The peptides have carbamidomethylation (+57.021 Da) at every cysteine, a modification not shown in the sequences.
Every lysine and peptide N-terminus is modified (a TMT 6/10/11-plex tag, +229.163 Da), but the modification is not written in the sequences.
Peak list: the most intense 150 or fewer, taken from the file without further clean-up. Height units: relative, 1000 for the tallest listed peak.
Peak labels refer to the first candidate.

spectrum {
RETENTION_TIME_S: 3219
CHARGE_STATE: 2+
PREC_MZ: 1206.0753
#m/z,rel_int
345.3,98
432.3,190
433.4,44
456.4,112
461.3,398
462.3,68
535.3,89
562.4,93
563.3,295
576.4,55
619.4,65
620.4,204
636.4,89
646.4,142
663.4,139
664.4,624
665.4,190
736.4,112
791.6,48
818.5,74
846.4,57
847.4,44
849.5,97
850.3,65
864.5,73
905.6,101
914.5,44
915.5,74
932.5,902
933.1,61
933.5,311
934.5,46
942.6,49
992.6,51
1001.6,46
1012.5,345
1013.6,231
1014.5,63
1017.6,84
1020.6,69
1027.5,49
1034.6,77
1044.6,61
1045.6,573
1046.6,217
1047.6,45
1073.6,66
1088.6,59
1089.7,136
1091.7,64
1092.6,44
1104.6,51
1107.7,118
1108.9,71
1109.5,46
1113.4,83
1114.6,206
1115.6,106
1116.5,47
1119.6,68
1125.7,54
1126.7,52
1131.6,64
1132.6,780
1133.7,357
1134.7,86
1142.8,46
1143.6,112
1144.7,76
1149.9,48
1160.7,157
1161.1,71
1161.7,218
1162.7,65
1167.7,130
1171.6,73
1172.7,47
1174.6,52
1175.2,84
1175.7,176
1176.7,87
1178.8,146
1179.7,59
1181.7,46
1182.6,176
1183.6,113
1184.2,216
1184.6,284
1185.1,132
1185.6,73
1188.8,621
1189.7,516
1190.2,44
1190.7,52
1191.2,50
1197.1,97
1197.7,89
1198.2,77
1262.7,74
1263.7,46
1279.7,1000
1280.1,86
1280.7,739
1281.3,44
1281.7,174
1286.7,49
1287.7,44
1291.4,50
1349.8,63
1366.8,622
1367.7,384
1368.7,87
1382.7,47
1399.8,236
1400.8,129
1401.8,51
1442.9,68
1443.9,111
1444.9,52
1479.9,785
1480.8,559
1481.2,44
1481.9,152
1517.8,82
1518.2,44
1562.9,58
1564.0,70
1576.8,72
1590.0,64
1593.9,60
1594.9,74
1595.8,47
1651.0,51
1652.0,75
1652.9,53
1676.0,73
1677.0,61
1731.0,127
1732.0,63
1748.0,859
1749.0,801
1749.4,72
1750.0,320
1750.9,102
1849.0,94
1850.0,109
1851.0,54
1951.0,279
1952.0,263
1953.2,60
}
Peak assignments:
y4 461.3
y5 576.4
y6 736.4
y7 849.5
y8 1012.5
y9 1125.7
y10 1182.6
y11 1279.7
y12 1366.8
y13 1479.9
y14 1593.9
y15 1651.0
y16 1748.0
y17 1849.0
b1 345.3
b2 432.3
b3 563.3
b4 664.4
b6 818.5
b7 932.5
b8 1045.6
b9 1132.6
b11 1286.7
b12 1399.8
b13 1562.9
b14 1676.0
b16 1951.0
y9-H2O 1107.7
y11-NH3 1262.7
y12-NH3 1349.8
y14-NH3 1576.8
y16-NH3 1731.0
b4-H2O 646.4
b7-H2O 914.5
b7-NH3 915.5
b8-H2O 1027.5
b9-H2O 1114.6
b12-NH3 1382.7
a3 535.3
a4 636.4
a8 1017.6
a9 1104.6
prec-H2O++ 1197.1
b2 iso1 433.4
y4 iso1 462.3
b4 iso1 665.4
y7 iso1 850.3
y8 iso1 1013.6
b8 iso1 1046.6
y9-H2O iso1 1108.9
b9 iso1 1133.7
y10 iso1 1183.6
y11-NH3 iso1 1263.7
b11 iso1 1287.7
y12 iso1 1367.7
b12 iso1 1400.8
y13 iso1 1480.8
b13 iso1 1564.0
b14 iso1 1677.0
y16-NH3 iso1 1732.0
y16 iso1 1749.0
y17 iso1 1850.0
b16 iso1 1952.0
Interpretation: N(+0.98)SMTPGNLSPGIYLCN(+0.98)ATNR
Confidence: strong
Other candidates: N(+0.98)SMTPGNLSPGIYLCNATN(+0.98)R [very weak]; NSMTPGN(+0.98)LSPGIYLCN(+0.98)ATNR [very weak]
The doubt is over which residue is modified.
PTMs: deamidation on N1 and deamidation on N16 | Chemical formula: C98[13C]4H164N27[15N]O35S2 | Precursor mass error: -4.1 ppm | Intensity explained: 61% | Backbone bonds with an ion: 16 of 19 | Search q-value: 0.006 | Order not shown by the fragments: A17-R20

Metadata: Recorded for this sample: organism: Mus musculus; material: cerebral cortex; time: adult; extract: N-glycopeptides (HILIC and multi-lectin enrichment, PNGase F deglycosylated); fraction: 8. The digest was prepared with trypsin. MS/MS on Orbitrap Fusion Lumos, fragmentation by CID. Low-resolution MS/MS; allow 0.5 m/z on fragment masses.